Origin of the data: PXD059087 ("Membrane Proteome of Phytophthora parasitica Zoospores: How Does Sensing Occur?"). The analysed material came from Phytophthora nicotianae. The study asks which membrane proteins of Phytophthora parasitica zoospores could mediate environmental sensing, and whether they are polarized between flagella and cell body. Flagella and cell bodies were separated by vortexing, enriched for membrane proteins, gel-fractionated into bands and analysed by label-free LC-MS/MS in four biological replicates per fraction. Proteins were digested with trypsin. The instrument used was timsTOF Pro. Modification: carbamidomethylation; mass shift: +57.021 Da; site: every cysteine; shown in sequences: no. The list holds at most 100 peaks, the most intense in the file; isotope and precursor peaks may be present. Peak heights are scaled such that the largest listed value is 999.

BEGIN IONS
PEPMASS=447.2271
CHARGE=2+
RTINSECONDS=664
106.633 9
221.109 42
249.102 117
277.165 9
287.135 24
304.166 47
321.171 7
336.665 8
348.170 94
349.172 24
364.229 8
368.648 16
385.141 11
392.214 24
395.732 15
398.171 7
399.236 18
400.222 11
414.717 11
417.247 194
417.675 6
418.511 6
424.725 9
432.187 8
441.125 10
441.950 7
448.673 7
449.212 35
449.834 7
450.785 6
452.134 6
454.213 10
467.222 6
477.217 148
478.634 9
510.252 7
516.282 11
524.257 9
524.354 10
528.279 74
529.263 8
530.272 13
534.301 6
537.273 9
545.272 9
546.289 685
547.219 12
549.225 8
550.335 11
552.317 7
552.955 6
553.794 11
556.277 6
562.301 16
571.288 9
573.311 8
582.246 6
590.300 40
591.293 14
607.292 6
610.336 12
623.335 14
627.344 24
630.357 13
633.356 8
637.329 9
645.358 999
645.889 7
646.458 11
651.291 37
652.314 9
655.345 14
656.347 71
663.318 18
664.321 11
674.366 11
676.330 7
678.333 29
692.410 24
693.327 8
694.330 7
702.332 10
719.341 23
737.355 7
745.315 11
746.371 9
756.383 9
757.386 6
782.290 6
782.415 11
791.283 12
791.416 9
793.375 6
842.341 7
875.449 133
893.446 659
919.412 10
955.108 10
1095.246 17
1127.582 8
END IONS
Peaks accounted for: 304.17 (y2 +ER); 417.25 (y3 +I); 546.29 (y4 +E); 645.36 (y5 +V); 782.42 (y6 +H); 249.10 (b2 +[Gln->pyro-Glu]-QH); 348.17 (b3 +V); 477.22 (b4 +E); 590.30 (b5 +I); 719.34 (b6 +E); 287.14 (y2-NH3); 399.24 (y3-H2O); 400.22 (y3-NH3); 528.28 (y4-H2O); 529.26 (y4-NH3); 627.34 (y5-H2O); 221.11 (a2); 562.30 (a5); 349.17 (b3 13C)
ID: [Gln->pyro-Glu]-QHVEIER
Estimated confidence: very high, 99%
Mods: cyclisation to pyroglutamate on the N-terminus
Chemical formula: C38H60N12O13
Precursor mass error: -0.7 ppm
Matched intensity: 61%
Cleavages seen: 6 of 6
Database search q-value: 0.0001
Observed mass: 892.440 Da
Residues whose order the peaks leave open: none